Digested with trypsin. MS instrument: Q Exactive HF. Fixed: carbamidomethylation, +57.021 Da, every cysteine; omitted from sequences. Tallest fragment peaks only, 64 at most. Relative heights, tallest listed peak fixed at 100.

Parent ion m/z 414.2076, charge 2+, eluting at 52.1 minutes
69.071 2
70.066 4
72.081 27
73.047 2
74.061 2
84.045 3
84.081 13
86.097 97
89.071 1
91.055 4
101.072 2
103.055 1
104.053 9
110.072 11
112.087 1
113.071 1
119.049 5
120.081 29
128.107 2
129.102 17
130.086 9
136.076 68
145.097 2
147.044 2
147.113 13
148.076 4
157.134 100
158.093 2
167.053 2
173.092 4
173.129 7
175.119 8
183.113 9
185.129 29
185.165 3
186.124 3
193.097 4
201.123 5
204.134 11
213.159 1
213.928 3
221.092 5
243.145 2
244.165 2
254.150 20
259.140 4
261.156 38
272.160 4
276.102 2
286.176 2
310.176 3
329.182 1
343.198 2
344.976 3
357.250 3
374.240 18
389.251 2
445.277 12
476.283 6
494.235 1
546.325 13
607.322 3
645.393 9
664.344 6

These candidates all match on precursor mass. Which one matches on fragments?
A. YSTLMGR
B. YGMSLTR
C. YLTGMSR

B

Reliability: 0.99
Ions assigned: immonium T (74.061); immonium L/I (86.097); immonium M (104.053); immonium R-NH3 (112.087); immonium Y (136.076); y1-NH3 (158.093); y1 (175.119); a2 (193.097); b2 (221.092); y2-NH3 (259.140); internal GMS (276.102); y3 (389.251); y4 (476.283); y5 (607.322); y6 (664.344)